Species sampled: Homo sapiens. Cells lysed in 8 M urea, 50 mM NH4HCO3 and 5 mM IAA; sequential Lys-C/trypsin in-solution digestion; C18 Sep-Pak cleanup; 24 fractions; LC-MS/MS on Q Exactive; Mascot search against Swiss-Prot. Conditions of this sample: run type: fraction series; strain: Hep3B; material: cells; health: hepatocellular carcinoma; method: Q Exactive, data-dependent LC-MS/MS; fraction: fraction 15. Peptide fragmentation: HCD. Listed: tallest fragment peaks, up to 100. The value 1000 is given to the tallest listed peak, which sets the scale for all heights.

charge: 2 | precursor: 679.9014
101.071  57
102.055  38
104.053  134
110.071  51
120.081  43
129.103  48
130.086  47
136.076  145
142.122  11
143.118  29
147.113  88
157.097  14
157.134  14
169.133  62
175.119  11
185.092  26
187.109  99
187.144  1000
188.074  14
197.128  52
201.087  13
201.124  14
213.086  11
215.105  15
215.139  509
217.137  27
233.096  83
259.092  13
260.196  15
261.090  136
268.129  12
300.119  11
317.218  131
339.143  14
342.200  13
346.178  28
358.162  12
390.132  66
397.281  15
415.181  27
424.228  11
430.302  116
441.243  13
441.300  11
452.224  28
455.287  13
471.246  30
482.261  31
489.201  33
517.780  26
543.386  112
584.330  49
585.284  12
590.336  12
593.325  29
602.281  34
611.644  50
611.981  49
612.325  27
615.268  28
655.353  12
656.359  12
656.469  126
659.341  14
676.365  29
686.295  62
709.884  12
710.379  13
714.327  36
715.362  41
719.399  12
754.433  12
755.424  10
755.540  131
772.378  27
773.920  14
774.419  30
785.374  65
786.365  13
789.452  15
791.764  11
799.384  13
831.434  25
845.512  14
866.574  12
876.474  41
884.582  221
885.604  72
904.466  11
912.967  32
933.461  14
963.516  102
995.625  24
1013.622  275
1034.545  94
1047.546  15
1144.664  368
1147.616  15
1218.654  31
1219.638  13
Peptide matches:
1) TLMEEVLLLGLK: 0.99
Calculated mass: 1357.7891 Da
Share of listed intensity explained: 65%
Bond coverage: 10 of 11
Precursor neutral mass: 1357.788 Da
Order not shown by the fragments: T1-L2
Identified fragments: [(147.113, "y1"), (260.196, "y2"), (317.218, "y3"), (430.302, "y4"), (543.386, "y5"), (656.469, "y6"), (755.540, "y7"), (884.582, "y8"), (1013.622, "y9"), (1144.664, "y10"), (215.139, "b2"), (346.178, "b3"), (129.103, "y1-H2O"), (130.086, "y1-NH3"), (866.574, "y8-H2O"), (197.128, "b2-H2O"), (187.144, "a2"), (233.096, "internal-ME-CO"), (259.092, "internal-EE"), (261.090, "internal-ME"), (342.200, "internal-EVL"), (358.162, "internal-EEV"), (390.132, "internal-MEE"), (397.281, "internal-LLLG"), (455.287, "internal-EVLL"), (471.246, "internal-EEVL"), (489.201, "internal-MEEV"), (102.055, "immonium E"), (104.053, "immonium M")]